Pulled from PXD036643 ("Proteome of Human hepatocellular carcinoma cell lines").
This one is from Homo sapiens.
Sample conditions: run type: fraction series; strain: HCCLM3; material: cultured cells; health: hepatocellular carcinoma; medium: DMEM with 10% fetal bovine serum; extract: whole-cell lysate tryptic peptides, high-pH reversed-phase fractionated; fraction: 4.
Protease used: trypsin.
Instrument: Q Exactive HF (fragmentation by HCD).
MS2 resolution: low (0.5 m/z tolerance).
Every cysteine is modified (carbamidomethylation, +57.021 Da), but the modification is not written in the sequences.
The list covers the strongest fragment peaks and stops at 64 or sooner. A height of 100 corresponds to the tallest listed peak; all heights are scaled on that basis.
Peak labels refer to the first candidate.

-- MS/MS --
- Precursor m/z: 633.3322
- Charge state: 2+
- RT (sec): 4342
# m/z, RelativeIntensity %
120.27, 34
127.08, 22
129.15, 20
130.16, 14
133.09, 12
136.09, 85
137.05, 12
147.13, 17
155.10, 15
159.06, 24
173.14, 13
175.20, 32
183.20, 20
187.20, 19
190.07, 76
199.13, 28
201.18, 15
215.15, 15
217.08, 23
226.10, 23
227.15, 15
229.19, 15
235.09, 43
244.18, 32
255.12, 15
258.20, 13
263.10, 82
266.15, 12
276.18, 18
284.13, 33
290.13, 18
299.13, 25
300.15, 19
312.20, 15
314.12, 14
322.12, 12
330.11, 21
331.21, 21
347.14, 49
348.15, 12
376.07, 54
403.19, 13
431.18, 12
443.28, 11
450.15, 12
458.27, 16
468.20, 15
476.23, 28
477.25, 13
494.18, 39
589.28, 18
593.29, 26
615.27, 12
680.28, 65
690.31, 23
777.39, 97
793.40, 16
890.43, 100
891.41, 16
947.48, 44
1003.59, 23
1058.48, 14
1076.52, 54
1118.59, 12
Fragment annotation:
147.13 y1 +K
276.18 y2 +E
347.14 y3 +A
476.23 y4 +E
589.28 y5 +L
690.31 y6 +T
777.39 y7 +S
890.43 y8 +L
1003.59 y9 +L
1118.59 y10 +D
263.10 b2 +FD
376.07 b3 +L
129.15 y1-18
330.11 y3-17
235.09 a2
891.41 y8+i
Match: FDLLSTLEAEK (prob. 99%)
Modified residues: none
Calculated monoisotopic mass: 1264.6551 Da
Backbone bonds with an ion: 10 of 10
Protein: Rho GTPase-activating protein 5 (ARHGAP5, Q13017)
Residues: 402-412
Organism: Homo sapiens
Precursor neutral mass: 1264.650 Da
Peptide ends: one end was not made by the enzyme